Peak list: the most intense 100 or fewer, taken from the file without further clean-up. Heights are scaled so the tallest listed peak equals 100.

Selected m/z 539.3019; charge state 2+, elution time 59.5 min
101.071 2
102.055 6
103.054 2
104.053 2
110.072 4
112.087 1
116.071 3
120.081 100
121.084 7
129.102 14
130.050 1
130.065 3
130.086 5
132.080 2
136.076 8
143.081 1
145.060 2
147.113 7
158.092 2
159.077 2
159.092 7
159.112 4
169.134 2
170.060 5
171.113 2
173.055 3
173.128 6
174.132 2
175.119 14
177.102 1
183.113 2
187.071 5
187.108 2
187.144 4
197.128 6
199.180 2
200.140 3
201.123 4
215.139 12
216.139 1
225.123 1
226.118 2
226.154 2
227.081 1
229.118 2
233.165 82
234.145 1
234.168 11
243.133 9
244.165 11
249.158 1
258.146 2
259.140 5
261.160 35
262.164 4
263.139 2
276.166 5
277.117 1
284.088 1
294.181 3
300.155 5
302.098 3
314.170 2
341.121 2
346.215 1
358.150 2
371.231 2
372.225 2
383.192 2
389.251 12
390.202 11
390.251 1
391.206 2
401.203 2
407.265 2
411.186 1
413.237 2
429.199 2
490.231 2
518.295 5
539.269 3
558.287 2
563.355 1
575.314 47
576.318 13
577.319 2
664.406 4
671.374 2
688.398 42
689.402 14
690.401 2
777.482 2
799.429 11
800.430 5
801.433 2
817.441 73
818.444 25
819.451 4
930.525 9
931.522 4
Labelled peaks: y(1) = 175.119 | y(2) = 276.166 | y(3) = 389.251 | y(4) = 518.295 | y(5) = 575.314 | y(6) = 688.398 | y(7) = 817.441 | y(8) = 930.525 | b(2) = 261.160 | b(3) = 390.202 | y(1)-NH3 = 158.092 | y(2)-NH3 = 259.140 | y(3)-NH3 = 372.225 | y(5)-NH3 = 558.287 | y(6)-NH3 = 671.374 | y(7)-H2O = 799.429 | a(2) = 233.165 | int GE-CO = 159.077 | int IG = 171.113 | int GE = 187.071 | int IT-CO = 187.144 | int IT-H2O = 197.128 | int IT = 215.139 | int LE-H2O = 225.123 | int LE = 243.133 | int EIG = 300.155 | int GEIT = 401.203 | int LEIG = 413.237 | int EIGE = 429.199 | immonium E = 102.055 | immonium R-NH3 = 112.087 | immonium F = 120.081 | immonium F iso1 = 121.084 | a(2) iso1 = 234.168 | b(2) iso1 = 262.164 | y(3) iso1 = 390.251 | b(3) iso1 = 391.206 | y(5) iso1 = 576.318 | y(5) iso2 = 577.319 | y(6) iso1 = 689.402 | y(6) iso2 = 690.401 | y(7)-H2O iso1 = 800.430 | y(7)-H2O iso2 = 801.433 | y(7) iso1 = 818.444 | y(7) iso2 = 819.451 | y(8) iso1 = 931.522
Peptide call: FLEIGEITR
Assignment confidence: confident
Mods: none | Molecular formula: C49H80N12O15 | Precursor error: +2.4 ppm | Explained intensity: 80% | Backbone bonds with an ion: 8 of 8 | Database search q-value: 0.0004 | Species: Drosophila melanogaster | Order not shown by the fragments: none

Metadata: The origin of the sample is Drosophila melanogaster. Digestion was done with trypsin. Note that the data were acquired on Q Exactive with HCD fragmentation.